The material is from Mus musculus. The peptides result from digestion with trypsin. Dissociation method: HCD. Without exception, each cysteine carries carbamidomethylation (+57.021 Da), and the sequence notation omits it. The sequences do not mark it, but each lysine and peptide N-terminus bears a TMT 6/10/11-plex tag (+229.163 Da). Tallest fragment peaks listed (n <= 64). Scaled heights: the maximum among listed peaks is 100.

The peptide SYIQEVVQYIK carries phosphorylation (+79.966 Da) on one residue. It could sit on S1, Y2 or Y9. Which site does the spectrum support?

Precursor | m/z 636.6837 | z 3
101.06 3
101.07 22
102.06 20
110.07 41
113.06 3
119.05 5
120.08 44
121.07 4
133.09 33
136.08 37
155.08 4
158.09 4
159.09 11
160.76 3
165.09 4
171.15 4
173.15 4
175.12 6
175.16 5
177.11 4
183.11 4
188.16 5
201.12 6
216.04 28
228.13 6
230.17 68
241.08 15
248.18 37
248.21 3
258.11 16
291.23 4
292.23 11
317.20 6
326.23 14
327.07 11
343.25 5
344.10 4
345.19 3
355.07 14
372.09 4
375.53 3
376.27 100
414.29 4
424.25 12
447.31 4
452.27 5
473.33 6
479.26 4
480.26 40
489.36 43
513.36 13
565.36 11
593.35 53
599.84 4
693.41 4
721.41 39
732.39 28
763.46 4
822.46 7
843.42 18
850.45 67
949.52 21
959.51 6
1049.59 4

Site assignment: Y9 (SYIQEVVQY[Phospho]IK). Looking at b2 at 480.26, b3 at 593.35 and b5 at 850.45, the match is with Y9, not with Y2. The observation of b2 at 480.26, b3 at 593.35 and b5 at 850.45 is consistent with Y9 and inconsistent with S1.

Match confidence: secure
Peak assignments: 101.07 -> imm. Q; 102.06 -> imm. E; 136.08 -> imm. Y; 216.04 -> imm. Y(ph); 228.13 -> int VQ; 230.17 -> whole tag; 258.11 -> int QE; 317.20 -> b1; 344.10 -> int QY[Phospho]-CO; 372.09 -> int QY[Phospho]; 376.27 -> y1; 452.27 -> a2; 480.26 -> b2; 489.36 -> y2; 565.36 -> a3; 593.35 -> b3; 693.41 -> a4; 721.41 -> b4; 732.39 -> y3; 822.46 -> a5; 843.42 -> y4-NH3; 850.45 -> b5; 949.52 -> b6; 959.51 -> y5